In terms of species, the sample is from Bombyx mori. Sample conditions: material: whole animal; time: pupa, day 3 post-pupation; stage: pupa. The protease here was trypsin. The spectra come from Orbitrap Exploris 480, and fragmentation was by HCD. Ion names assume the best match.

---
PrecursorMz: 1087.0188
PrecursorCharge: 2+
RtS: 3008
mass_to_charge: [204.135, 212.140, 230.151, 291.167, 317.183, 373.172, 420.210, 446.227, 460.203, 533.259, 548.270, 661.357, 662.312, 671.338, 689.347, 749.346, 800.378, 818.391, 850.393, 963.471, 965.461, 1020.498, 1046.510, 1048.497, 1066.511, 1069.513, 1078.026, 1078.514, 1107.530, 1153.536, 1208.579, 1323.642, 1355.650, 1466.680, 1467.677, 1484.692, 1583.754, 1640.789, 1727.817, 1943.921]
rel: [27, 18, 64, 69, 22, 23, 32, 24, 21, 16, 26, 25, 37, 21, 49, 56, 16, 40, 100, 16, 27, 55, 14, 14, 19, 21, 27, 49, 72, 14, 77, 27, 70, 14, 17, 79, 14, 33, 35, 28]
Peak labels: 204.135: y2 | 291.167: y3 | 420.210: y4 | 548.270: y5 | 662.312: y6 | 749.346: y7 | 850.393: y8 | 963.471: y9 | 1020.498: y10 | 1107.530: y11 | 1208.579: y12 | 1355.650: y13 | 1484.692: y14 | 1583.754: y15 | 1640.789: y16 | 1727.817: y17 | 230.151: b2 | 317.183: b3 | 446.227: b4 | 533.259: b5 | 689.347: b7 | 818.391: b8 | 965.461: b9 | 1066.511: b10 | 1153.536: b11 | 1323.642: b13 | 1466.680: y14-H2O | 1467.677: y14-NH3 | 212.140: b2-H2O | 671.338: b7-H2O | 800.378: b8-H2O | 1048.497: b10-H2O | 661.357: a7 | 1078.514: parent-NH3 2+ | 373.172: int(ESGV)
Proposed sequence: TKSESGVEFTSGITSNQESGK
Confidence in the match: firm
PTMs: none | Chemical formula: C89H145N25O38 | Theoretical neutral mass: 2172.0182 Da | Intensity explained: 92% | Bond coverage: 18 of 20